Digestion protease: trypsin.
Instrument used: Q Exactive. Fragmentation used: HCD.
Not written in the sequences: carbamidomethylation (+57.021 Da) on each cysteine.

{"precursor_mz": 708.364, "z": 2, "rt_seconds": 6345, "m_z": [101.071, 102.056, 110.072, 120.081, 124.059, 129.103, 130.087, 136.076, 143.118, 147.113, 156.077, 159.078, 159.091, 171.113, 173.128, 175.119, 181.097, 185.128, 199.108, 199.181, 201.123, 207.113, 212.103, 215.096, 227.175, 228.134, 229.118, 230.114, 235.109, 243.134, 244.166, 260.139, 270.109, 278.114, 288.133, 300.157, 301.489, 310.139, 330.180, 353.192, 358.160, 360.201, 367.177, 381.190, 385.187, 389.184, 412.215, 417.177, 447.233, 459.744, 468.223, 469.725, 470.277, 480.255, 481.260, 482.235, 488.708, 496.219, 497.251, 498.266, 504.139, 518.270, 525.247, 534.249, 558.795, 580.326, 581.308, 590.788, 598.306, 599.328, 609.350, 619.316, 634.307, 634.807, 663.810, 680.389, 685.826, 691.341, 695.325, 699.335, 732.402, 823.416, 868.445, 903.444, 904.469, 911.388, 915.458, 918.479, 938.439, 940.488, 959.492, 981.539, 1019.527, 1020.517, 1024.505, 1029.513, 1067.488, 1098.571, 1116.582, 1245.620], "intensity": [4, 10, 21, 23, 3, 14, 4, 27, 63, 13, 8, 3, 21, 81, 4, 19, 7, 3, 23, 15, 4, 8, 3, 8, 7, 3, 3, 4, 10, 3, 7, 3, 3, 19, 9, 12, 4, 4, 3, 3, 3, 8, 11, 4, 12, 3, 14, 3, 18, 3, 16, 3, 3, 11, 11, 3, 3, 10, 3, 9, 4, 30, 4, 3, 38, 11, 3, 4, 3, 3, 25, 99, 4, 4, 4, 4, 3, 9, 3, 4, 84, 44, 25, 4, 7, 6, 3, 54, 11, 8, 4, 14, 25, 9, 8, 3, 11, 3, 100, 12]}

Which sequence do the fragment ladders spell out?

The precursor has m/z 708.364 and charge 2+, which gives a neutral mass of 1414.713 Da.

Stepping through the y ions from the C-terminus, beginning from water plus a proton (19.018):
y1 175.119: +156.101 = R
y3 360.201: +185.082 = a gap, perhaps A + N, or G + Q
y4 447.233: +87.032 = S
y5 518.270: +71.037 = A
y6 619.316: +101.046 = T
y7 732.402: +113.086 = L/I
y8 918.479: +186.077 = W
y9 1019.527: +101.048 = T
y10 1116.582: +97.055 = P
y11 1245.620: +129.038 = E
Intact peptide (MH+) less the final y ion: 170.10 = a gap, perhaps A + V, or G + L/I

b series, N-terminal residue first, counted from a proton (1.007):
b2 171.113: +170.106 = a gap, perhaps A + V, or G + L/I
b3 300.157: +129.044 = E

Sequence with mass gaps: <gap 170.106>EPTWLTAS<gap 185.082>R. L stands for leucine or isoleucine, which have the same mass.

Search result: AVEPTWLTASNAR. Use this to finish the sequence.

170.106 Da is AV, whose residues add up to 170.106.
185.082 Da is NA, whose residues add up to 185.080.
The whole peptide comes to 1414.720 Da, against 1414.713 measured.

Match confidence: probable, 90%
Labelled peaks:
102.056 Imm-E
143.118 a(2)
159.078 int. AS
159.091 Imm-W
171.113 b(2)
175.119 y(1)
181.097 int. PT-H2O
199.108 int. PT
201.123 int. VE-CO
229.118 int. VE
260.139 int. TW-CO
288.133 int. TW
300.157 b(3)
360.201 y(3)
367.177 int. PTW-H2O
385.187 int. PTW
447.233 y(4)
459.744 y(8)^2
518.270 y(5)
558.795 y(10)^2
619.316 y(6)
732.402 y(7)
918.479 y(8)
1019.527 y(9)
1098.571 y(10)-H2O
1116.582 y(10)
1245.620 y(11)